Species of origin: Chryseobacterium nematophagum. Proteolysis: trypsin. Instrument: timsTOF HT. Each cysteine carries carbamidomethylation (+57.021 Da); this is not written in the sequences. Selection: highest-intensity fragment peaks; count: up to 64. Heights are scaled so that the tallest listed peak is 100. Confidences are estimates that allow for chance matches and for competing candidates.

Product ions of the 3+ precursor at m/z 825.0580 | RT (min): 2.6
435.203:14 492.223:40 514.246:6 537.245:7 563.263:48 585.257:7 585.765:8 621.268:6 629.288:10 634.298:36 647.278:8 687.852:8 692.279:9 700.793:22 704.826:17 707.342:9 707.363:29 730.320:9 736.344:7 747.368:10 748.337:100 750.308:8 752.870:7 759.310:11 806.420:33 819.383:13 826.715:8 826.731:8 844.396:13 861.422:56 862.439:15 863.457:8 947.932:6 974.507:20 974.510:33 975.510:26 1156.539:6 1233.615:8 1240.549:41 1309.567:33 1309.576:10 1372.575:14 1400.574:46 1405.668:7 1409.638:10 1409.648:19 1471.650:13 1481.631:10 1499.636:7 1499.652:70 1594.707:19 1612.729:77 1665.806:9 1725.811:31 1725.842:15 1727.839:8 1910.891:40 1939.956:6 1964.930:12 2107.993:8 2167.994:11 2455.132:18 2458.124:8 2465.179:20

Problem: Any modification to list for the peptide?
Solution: No.

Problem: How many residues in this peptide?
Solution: Residue count: 22.

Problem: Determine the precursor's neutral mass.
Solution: Computed: 2472.152 Da. Method: (m/z − 1.00728) × 3.

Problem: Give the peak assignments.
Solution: 435.203 y3+, 492.223 y4+, 563.263 y5+, 585.257 b10++, 634.298 y6+, 692.279 b12-NH3++, 700.793 b12++, 748.337 y7+, 819.383 precursor-NH3+++, 844.396 y8-NH3+, 861.422 y8+, 974.507 y9+, 1233.615 y11+, 1240.549 b11+, 1372.575 a12+, 1400.574 b12+, 1471.650 a13+, 1481.631 b13-H2O+, 1499.652 b13+, 1594.707 b14-H2O+, 1612.729 b14+, 1725.811 b15+, 1910.891 b17+, 2167.994 b20+

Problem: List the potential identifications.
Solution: DGSYIKFEDNACVLLNAAGEMR [0.99]

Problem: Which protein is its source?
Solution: Large ribosomal subunit protein uL14 (rplN, A0A3M7LG21), residues 73 to 94.

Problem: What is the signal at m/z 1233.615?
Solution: What appears at m/z 1233.615 is y11+, namely the last 11 residues (CVLLNAAGEMR), charge 1+.

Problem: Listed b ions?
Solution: b10, b11, b12, b13, b14, b15, b17 and b20.